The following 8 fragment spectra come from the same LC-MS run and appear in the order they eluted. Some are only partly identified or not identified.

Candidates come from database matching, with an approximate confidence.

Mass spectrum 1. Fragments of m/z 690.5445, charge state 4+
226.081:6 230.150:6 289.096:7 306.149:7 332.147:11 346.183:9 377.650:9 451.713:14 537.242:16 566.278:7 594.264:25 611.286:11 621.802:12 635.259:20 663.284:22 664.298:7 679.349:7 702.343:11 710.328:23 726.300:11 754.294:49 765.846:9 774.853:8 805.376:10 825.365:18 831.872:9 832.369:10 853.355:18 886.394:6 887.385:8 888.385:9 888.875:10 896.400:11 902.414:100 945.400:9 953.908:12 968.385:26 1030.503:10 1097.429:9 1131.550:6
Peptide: RPD[Dehydrated]GEGC[Carbamidomethyl]VDENEC[Carbamidomethyl]QTKPGIC[Carbamidomethyl]ENGR, 75%; else RPDGE[Dehydrated]GC[Carbamidomethyl]VDENEC[Carbamidomethyl]QTKPGIC[Carbamidomethyl]ENGR, 10%
The site of the modification is ambiguous.
What each peak is (best match):
m/z 902.414: y8+
m/z 754.294: b7+
m/z 968.385: b9+
m/z 594.264: b6+
m/z 710.328: y12++
m/z 635.259: y5+
m/z 825.365: a8+
m/z 853.355: b8+
m/z 537.242: b5+
m/z 451.713: y8++
m/z 621.802: y11-NH3++
m/z 953.908: y16++
m/z 896.400: y15++
m/z 726.300: a7+
m/z 1030.503: y9+
m/z 832.369: y14++ iso1
m/z 805.376: y7+
m/z 945.400: y16-NH3++
m/z 346.183: y3+
m/z 765.846: y13-H2O++
m/z 1097.429: b10+
m/z 377.650: b7++
m/z 831.872: y14++
m/z 774.853: y13++
m/z 887.385: y15-H2O++
m/z 566.278: y10++
m/z 289.096: internal C[Carbamidomethyl]Q
m/z 1131.550: y10+
m/z 230.150: internal TK

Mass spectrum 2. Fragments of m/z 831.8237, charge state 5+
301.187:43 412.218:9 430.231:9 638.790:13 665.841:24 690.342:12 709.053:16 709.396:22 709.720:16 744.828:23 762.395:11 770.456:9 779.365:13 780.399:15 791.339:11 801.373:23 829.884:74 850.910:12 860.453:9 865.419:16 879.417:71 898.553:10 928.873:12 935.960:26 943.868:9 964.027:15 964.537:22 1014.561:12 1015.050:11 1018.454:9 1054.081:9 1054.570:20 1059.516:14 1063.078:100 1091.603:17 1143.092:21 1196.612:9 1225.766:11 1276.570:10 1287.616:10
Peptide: [Carbamidomethyl]-KPPDAGGC[Carbamidomethyl]LHADPDLGVLC[Carbamidomethyl]PTGC[Carbamidomethyl]QLQDTLLKQERPIK, 20%; else KPPDAGGC[Carbamidomethyl]LH[Carbamidomethyl]ADPDLGVLC[Carbamidomethyl]PTGC[Carbamidomethyl]QLQDTLLKQERPIK, 10%
The site of the modification is ambiguous.
What each peak is (best match):
m/z 1063.078: y18++
m/z 829.884: b16++
m/z 879.417: b17++
m/z 935.960: b18++
m/z 801.373: b15++
m/z 744.828: b14++
m/z 964.537: y16++ iso1
m/z 1143.092: y19++
m/z 1054.570: y18-NH3++
m/z 709.053: y18+++
m/z 964.027: y16++
m/z 638.790: b12++
m/z 1014.561: y17++
m/z 1225.766: y10+
m/z 762.395: y19+++
m/z 1276.570: b12+
m/z 898.553: y7+
m/z 770.456: y6+
m/z 1054.081: y18-H2O++

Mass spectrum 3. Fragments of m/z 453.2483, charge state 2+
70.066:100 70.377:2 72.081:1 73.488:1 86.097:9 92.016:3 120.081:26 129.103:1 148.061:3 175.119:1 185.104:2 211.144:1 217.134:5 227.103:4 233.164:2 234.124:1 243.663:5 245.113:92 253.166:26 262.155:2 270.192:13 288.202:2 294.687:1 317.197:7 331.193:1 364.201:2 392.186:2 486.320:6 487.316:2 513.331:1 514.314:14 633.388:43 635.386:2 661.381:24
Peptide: IRPFFPE, 90%
Modifications: none
Molecular formula: C45H64N10O10
Precursor error: +1.5 ppm
Bond coverage: 4 of 6
What each peak is:
m/z 70.066: P immonium
m/z 245.113: y2+
m/z 633.388: a5+
m/z 253.166: b2-NH3+
m/z 120.081: F immonium
m/z 661.381: b5+
m/z 514.314: b4+
m/z 270.192: b2+
m/z 86.097: L/I immonium
m/z 486.320: a4+
m/z 227.103: y2-H2O+
m/z 148.061: y1+
m/z 392.186: y3+
m/z 331.193: b5++

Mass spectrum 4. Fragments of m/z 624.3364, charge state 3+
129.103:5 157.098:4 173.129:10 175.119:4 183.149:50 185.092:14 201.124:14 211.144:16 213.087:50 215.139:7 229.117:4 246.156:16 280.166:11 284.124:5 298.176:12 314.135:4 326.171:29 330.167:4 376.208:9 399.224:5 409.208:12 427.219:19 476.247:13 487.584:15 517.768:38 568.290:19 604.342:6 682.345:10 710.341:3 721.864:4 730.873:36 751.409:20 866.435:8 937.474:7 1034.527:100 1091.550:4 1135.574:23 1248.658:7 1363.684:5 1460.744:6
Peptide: ISPLPDITPADFKTQ[Deamidated]AR, 98%
Modifications: deamidation on Q15
Molecular formula: C84H135N21O27
Precursor error: +2.0 ppm
Bond coverage: 14 of 16
What each peak is:
m/z 1034.527: y9+
m/z 213.087: internal PD
m/z 183.149: internal PL-CO
m/z 517.768: y9++
m/z 730.873: y13++
m/z 326.171: internal LPD
m/z 1135.574: y10+
m/z 751.409: y6+
m/z 568.290: y10++
m/z 427.219: internal PDIT
m/z 211.144: internal PL
m/z 246.156: y2+
m/z 201.124: b2+
m/z 185.092: internal SP
m/z 476.247: y4+
m/z 298.176: b3+
m/z 280.166: b3-H2O+
m/z 173.129: a2+
m/z 682.345: y12++
m/z 376.208: y6++
m/z 866.435: y7+
m/z 215.139: internal IT
m/z 937.474: y8+
m/z 1248.658: y11+
m/z 604.342: y5+
m/z 1460.744: y13+
m/z 284.124: internal PAD
m/z 1363.684: y12+
m/z 175.119: y1+
m/z 721.864: y13-H2O++
m/z 157.098: internal SP-CO
m/z 229.117: internal DI
m/z 330.167: internal DIT

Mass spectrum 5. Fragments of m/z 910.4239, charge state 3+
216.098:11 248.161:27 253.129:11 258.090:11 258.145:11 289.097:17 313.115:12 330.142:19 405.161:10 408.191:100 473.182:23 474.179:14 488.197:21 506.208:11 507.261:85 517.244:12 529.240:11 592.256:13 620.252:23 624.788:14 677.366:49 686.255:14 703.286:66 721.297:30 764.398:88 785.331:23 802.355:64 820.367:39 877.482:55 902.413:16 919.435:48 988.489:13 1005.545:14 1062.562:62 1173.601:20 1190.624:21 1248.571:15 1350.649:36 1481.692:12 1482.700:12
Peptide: [Carbamidomethyl]-TGPC[Carbamidomethyl]FTVVSNQMC[Carbamidomethyl]QGQLSGIVC[Carbamidomethyl]TK, 70%
What each peak is:
m/z 408.191: y3+
m/z 764.398: y7+
m/z 507.261: y4+
m/z 703.286: b6-H2O+
m/z 802.355: b7-H2O+
m/z 1062.562: y10+
m/z 877.482: y8+
m/z 677.366: y6+
m/z 919.435: b8+
m/z 820.367: b7+
m/z 1350.649: y12+
m/z 721.297: b6+
m/z 248.161: y2+
m/z 473.182: b4+
m/z 620.252: b5+
m/z 1190.624: y11+
m/z 1173.601: y11-NH3+
m/z 330.142: internal SNQ
m/z 289.097: internal C[Carbamidomethyl]Q
m/z 1248.571: b11+
m/z 474.179: internal C[Carbamidomethyl]QGQ
m/z 1005.545: y9+
m/z 592.256: a5+
m/z 1482.700: y13+ iso1
m/z 1481.692: y13+
m/z 258.090: internal PC[Carbamidomethyl]
m/z 258.145: internal LSG
m/z 216.098: b2+
m/z 506.208: internal PC[Carbamidomethyl]FT
m/z 405.161: internal PC[Carbamidomethyl]F

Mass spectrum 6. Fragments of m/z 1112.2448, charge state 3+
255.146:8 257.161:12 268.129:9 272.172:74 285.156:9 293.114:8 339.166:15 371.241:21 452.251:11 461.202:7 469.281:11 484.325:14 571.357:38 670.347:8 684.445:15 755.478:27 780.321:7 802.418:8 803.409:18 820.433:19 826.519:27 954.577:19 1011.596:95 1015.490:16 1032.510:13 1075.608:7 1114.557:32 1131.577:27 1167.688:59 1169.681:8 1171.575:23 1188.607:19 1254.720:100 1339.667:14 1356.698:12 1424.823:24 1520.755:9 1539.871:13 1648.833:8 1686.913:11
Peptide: no reliable match

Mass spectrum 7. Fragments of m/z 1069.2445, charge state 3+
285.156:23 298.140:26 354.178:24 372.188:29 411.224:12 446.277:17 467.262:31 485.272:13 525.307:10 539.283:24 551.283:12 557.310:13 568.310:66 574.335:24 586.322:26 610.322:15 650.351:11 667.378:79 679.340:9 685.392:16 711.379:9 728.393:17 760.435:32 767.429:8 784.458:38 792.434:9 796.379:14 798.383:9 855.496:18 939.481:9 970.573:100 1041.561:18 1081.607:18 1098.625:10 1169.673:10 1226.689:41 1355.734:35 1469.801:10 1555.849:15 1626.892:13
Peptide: [Carbamidomethyl]-LNSLTVVAGEPAELQASIEGAQPISVQWLK, 75%
What each peak is:
m/z 970.573: y8+
m/z 667.378: b6-H2O+
m/z 568.310: b5-H2O+
m/z 1226.689: y11+
m/z 784.458: b7+
m/z 1355.734: y12+
m/z 760.435: y6+
m/z 467.262: b4-H2O+
m/z 372.188: b3+
m/z 298.140: internal EPA
m/z 586.322: b5+
m/z 539.283: internal PAELQ
m/z 354.178: b3-H2O+
m/z 574.335: y4+
m/z 285.156: b2+
m/z 1081.607: y9-NH3+
m/z 855.496: b8+
m/z 1041.561: b10+
m/z 446.277: y3+
m/z 685.392: b6+
m/z 610.322: internal PAELQA
m/z 1555.849: y14+
m/z 1626.892: y15+
m/z 557.310: y4-NH3+
m/z 485.272: b4+
m/z 411.224: internal PAEL
m/z 1098.625: y9+
m/z 1169.673: y10+
m/z 525.307: internal PISVQ
m/z 711.379: internal PISVQW
m/z 767.429: b7-NH3+

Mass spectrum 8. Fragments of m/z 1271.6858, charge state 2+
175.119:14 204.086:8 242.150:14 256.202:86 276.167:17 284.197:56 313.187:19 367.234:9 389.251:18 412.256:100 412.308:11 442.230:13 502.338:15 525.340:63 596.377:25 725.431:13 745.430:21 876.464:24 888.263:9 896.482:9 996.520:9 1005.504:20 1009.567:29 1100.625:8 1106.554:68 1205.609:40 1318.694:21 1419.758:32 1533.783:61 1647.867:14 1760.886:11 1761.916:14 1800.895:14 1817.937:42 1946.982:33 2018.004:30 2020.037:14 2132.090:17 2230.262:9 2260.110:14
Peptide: [Carbamidomethyl]-LIQLAEGNLNTLVTEMNELLTR, 75%
What each peak is:
m/z 412.256: b3+
m/z 256.202: a2+
m/z 1106.554: y9+
m/z 525.340: b4+
m/z 1533.783: y13+
m/z 284.197: b2+
m/z 1817.937: y16+
m/z 1205.609: y10+
m/z 1946.982: y17+
m/z 1419.758: y12+
m/z 2018.004: y18+
m/z 1009.567: b9+
m/z 596.377: b5+
m/z 876.464: y7+
m/z 1318.694: y11+
m/z 745.430: y6+
m/z 1005.504: y8+
m/z 313.187: internal QLA
m/z 389.251: y3+
m/z 276.167: y2+
m/z 502.338: y4+
m/z 242.150: internal IQ
m/z 1800.895: y16-NH3+
m/z 175.119: y1+
m/z 725.431: b6+
m/z 442.230: internal QLAE
m/z 896.482: b8+

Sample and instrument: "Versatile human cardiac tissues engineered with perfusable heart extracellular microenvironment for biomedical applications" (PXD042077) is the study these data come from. Sampled organism(s): Sus scrofa domesticus. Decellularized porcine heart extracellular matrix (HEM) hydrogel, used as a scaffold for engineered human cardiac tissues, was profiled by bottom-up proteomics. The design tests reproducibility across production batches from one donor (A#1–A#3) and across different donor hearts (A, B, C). The sample: material: decellularized heart extracellular matrix hydrogel. Enzyme used for proteolysis: trypsin. Instrument: Q Exactive HF (fragmentation by HCD).